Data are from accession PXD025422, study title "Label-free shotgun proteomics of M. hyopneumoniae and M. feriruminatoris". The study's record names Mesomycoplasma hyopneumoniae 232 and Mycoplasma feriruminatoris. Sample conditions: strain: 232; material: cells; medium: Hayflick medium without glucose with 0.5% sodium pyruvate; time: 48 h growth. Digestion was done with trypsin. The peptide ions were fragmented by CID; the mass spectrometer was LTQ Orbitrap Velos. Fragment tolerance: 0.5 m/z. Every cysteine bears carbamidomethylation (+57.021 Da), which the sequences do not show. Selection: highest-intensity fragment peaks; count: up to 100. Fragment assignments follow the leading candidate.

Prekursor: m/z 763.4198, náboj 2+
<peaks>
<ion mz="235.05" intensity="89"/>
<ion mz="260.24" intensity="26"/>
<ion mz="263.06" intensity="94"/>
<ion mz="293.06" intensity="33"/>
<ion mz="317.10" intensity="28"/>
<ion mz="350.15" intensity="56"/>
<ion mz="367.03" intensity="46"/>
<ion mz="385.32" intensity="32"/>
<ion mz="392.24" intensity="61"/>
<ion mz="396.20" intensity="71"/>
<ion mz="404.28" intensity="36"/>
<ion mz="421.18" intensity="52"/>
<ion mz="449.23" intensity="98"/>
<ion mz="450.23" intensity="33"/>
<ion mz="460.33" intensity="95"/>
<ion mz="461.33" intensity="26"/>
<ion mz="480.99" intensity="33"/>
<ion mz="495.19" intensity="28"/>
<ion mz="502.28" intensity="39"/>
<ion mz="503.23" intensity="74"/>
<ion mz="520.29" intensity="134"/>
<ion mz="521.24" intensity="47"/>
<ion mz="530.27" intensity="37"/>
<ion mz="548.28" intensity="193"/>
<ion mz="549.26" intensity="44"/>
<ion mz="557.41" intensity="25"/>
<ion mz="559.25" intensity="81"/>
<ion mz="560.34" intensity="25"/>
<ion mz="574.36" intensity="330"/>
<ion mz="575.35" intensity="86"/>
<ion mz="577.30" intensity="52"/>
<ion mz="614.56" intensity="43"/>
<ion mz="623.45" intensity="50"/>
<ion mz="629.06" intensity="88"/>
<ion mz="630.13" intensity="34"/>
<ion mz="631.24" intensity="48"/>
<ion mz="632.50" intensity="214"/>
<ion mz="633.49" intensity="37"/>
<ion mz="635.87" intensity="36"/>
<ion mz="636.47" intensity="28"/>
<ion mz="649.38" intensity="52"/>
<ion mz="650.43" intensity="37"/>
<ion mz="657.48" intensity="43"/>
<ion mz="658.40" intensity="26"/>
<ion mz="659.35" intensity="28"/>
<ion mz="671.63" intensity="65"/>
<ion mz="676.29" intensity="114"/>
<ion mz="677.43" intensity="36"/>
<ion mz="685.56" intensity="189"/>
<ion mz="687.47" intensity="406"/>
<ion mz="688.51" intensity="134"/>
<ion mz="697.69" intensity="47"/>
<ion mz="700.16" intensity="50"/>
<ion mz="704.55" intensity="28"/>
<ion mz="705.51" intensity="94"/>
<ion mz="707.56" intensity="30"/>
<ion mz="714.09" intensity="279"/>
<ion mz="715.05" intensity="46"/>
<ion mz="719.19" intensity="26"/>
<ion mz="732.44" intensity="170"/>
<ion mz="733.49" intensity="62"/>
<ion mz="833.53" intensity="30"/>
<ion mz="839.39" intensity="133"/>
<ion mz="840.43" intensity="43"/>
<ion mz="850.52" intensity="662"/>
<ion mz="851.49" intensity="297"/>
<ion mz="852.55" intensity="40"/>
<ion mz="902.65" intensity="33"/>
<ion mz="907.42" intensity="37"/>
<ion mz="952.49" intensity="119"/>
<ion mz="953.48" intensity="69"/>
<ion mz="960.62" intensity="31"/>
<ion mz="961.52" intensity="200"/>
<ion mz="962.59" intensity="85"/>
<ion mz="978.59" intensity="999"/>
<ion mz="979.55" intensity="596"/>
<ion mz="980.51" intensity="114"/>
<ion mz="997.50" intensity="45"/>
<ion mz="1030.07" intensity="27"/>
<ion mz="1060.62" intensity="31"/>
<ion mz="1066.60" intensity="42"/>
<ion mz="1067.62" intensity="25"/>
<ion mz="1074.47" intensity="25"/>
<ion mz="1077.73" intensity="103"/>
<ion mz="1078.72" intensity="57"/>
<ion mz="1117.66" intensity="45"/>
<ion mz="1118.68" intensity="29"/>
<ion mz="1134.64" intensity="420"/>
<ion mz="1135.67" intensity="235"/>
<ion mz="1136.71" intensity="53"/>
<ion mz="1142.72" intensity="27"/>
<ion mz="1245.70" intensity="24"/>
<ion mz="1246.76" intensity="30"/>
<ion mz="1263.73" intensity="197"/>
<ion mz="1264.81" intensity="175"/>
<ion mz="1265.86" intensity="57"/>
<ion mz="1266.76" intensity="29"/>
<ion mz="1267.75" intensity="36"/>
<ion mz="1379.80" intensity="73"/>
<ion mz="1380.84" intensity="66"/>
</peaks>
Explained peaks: a2 at 235.05; y2 at 260.24; b2 at 263.06; b3 at 392.24; a4 at 421.18; b4 at 449.23; b4 M+1 at 450.23; y4 at 460.33; y4 M+1 at 461.33; a5 at 520.29; b5-18 at 530.27; b5 at 548.28; b5 M+1 at 549.26; y5-17 at 557.41; y5 at 574.36; y5 M+1 at 575.35; y11^2 at 632.50; b6-17 at 659.35; b6 at 676.29; b6 M+1 at 677.43; y6 at 687.47; y6 M+1 at 688.51; y12^2 at 714.09; y7-17 at 833.53; b7 at 839.39; b7 M+1 at 840.43; y7 at 850.52; y7 M+1 at 851.49; b8 at 952.49; b8 M+1 at 953.48; y8-18 at 960.62; y8-17 at 961.52; y8-17 M+1 at 962.59; y8 at 978.59; y8 M+1 at 979.55; y9-17 at 1060.62; b9 at 1066.60; b9 M+1 at 1067.62; y9 at 1077.73; y9 M+1 at 1078.72; y10-17 at 1117.66; y10-17 M+1 at 1118.68; y10 at 1134.64; y10 M+1 at 1135.67; y11-18 at 1245.70; y11-17 at 1246.76; y11 at 1263.73; y11 M+1 at 1264.81; b12 at 1379.80; b12 M+1 at 1380.84
Hits: {"VYEGVQYINSLIK": "confident, 99%"}
Chemical formula: C71H112N16O21; Error: +4.1 ppm; Matched intensity: 75%; Species: Mesomycoplasma hyopneumoniae; Precursor neutral mass: 1524.825 Da